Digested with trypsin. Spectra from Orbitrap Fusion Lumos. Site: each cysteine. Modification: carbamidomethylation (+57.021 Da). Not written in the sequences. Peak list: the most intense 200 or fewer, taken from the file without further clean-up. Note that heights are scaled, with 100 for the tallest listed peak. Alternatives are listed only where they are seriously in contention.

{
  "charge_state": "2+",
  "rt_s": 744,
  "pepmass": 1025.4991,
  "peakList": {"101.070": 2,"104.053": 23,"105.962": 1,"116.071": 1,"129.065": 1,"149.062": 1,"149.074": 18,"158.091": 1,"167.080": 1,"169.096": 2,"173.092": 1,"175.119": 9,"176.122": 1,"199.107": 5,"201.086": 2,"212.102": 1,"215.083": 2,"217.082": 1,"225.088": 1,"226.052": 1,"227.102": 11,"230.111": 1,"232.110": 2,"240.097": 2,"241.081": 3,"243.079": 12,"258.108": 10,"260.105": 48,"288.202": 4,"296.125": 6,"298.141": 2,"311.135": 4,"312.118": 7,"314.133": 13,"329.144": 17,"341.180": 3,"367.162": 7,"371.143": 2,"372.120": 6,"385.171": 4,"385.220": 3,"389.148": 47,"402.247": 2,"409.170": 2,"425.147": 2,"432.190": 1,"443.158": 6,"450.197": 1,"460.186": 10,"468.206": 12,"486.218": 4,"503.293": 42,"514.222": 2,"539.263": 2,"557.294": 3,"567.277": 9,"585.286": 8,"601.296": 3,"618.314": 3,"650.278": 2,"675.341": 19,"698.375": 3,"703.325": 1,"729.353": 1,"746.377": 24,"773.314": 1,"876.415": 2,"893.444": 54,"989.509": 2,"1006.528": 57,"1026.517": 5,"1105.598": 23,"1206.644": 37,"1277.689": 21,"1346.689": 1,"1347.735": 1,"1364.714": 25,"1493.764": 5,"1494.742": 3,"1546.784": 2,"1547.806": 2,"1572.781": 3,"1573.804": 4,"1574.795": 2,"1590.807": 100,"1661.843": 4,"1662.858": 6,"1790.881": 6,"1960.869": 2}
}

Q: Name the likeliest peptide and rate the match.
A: MQEAPESATVIFAGDTNLR (prob. 0.99)

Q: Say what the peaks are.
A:
101.070	immonium Q
104.053	immonium M
129.065	AG internal
158.091	y1-NH3
169.096	AP internal
173.092	AT internal
175.119	y1
176.122	y1 iso1
199.107	PE-CO internal
201.086	EA internal
217.082	ES internal
227.102	PE internal
230.111	QE-CO internal
232.110	a2
240.097	QE-H2O internal
243.079	b2-NH3
258.108	QE internal
260.105	b2
288.202	y2
296.125	PES-H2O internal
298.141	EAP internal
311.135	QEA-H2O internal
314.133	PES internal
329.144	QEA internal
372.120	b3-NH3
385.171	APES internal
385.220	y3-NH3
389.148	b3
402.247	y3
432.190	a4
443.158	b4-NH3
460.186	b4
486.218	PESAT internal
503.293	y4
585.286	PESATV internal
601.296	y5-NH3
618.314	y5
675.341	y6
729.353	y7-NH3
746.377	y7
773.314	b7
876.415	y8-NH3
893.444	y8
989.509	y9-NH3
1006.528	y9
1105.598	y10
1206.644	y11
1277.689	y12
1364.714	y13
1493.764	y14
1590.807	y15
1661.843	y16
1662.858	y16 iso1
1790.881	y17

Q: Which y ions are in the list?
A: y1, y2, y3, y4, y5, y6, y7, y8, y9, y10, y11, y12, y13, y14, y15, y16 and y17.

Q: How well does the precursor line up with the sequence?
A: The expected m/z is 1025.4991, making the error 0.0 ppm.

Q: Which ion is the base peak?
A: m/z 1590.807 is identified as y15, representing the last 15 residues (PESATVIFAGDTNLR), charge 1+.